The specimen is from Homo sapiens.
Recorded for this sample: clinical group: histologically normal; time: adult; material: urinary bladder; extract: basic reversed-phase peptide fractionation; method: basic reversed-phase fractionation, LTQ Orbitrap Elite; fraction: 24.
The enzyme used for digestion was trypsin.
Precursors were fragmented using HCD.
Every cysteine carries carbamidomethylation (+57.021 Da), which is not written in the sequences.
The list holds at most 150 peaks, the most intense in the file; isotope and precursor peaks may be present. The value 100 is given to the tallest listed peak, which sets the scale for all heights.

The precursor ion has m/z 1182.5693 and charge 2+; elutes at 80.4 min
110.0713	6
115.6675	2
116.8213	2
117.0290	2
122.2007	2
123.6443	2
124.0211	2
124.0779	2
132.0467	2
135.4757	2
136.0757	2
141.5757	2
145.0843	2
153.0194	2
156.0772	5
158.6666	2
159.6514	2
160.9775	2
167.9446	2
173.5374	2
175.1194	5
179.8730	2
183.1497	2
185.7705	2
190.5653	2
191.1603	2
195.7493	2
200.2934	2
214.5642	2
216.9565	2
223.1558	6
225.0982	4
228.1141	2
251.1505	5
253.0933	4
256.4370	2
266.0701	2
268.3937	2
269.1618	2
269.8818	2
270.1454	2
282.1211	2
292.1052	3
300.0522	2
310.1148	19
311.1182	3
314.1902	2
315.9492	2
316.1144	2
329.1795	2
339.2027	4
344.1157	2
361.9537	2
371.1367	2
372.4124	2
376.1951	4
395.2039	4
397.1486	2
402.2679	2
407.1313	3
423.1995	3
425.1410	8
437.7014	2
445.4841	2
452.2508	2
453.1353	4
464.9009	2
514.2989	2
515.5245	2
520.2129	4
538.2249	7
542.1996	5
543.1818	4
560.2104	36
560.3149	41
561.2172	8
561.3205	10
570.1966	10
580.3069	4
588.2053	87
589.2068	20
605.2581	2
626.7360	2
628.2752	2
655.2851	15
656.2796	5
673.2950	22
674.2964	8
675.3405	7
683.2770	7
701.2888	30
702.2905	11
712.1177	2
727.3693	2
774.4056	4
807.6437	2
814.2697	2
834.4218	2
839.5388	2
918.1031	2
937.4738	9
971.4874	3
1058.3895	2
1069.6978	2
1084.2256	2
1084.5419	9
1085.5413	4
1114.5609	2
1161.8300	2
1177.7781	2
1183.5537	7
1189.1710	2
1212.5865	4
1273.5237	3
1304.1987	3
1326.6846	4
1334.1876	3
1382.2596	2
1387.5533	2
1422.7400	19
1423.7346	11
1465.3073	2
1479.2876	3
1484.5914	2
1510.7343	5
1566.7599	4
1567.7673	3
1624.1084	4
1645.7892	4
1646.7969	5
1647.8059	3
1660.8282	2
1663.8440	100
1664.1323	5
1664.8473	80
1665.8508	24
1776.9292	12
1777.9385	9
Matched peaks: y1 +R at 175.1194, y3 +NS at 376.1951, y5 +AI at 560.3149, y6 +D at 675.3405, y7 +V at 774.4056, y8 +Y at 937.4738, y9 +F at 1084.5419, y12 +PLQ at 1422.7400, y15 +PGS at 1663.8440, y16 +I at 1776.9292, b5 at 588.2053, b6 +I at 701.2888, b5-H2O at 570.1966, b6-H2O at 683.2770, a5 at 560.2104, a6 at 673.2950, int(HI-CO) at 223.1558, int(N(+0.98)H-CO) at 225.0982, int(HI) at 251.1505, int(N(+0.98)H) at 253.0933, int(GN(+0.98)H) at 310.1148, int(PLQ) at 339.2027, int(GN(+0.98)HI) at 423.1995, int(DGN(+0.98)H) at 425.1410, int(PGSPL) at 452.2508, int(PGSPLQ) at 580.3069, imm H at 110.0713, imm Y at 136.0757, int(GN(+0.98)H)+i at 311.1182, a5+i at 561.2172, y5+i at 561.3205, b5+i at 589.2068, a6+i at 674.2964, b6+i at 702.2905, y9+i at 1085.5413, y12+i at 1423.7346, y15+i at 1664.8473, y15+2i at 1665.8508, y16+i at 1777.9385
Candidate sequences:
1. YDGN(+0.98)HIPGSPLQFYVDAINSR, very strong
Elemental formula: C106H154N28O34; Theoretical neutral mass: 2363.1182 Da; Precursor error: +2.5 ppm; Backbone bonds with an ion: 10 of 20; Taxon: Homo sapiens; Observed mass: 2363.124 Da; Order not fixed by the main ion series: Y1-H5, P7-S9, P10-Q12, A17-I18, N19-S20